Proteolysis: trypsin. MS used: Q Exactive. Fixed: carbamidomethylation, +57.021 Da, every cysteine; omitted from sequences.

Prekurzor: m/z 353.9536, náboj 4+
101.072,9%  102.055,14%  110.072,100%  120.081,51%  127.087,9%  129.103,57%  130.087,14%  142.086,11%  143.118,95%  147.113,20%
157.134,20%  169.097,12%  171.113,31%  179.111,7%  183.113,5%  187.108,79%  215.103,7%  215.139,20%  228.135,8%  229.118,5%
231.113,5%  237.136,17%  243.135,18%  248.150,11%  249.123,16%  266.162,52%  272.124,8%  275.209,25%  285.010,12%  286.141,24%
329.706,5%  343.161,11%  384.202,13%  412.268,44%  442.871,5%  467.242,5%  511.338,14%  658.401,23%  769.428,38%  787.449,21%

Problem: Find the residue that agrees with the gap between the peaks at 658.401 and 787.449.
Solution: It works out to 129.048, which fits glutamate (E) (residue mass 129.043).

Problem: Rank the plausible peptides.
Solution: GLDVGAIEFVHKK (secure, 99%)

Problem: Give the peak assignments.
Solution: imm. E (102.06), imm. H (110.07), imm. F (120.08), y1-18 (129.10), y1-17 (130.09), a2 (143.12), y1 (147.11), b2 (171.11), DV-28 internal (187.11), DV internal (215.10), IE-28 internal (215.14), VGA internal (228.14), LD internal (229.12), VH internal (237.14), IE internal (243.14), HK internal (266.16), DVG internal (272.12), y2 (275.21), b3 (286.14), y5(2+) (329.71), DVGA internal (343.16), FVH internal (384.20), y3 (412.27), y4 (511.34), y5 (658.40), y6 (787.45)

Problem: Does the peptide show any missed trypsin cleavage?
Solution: Cleavage was missed after K12, for a total of 1.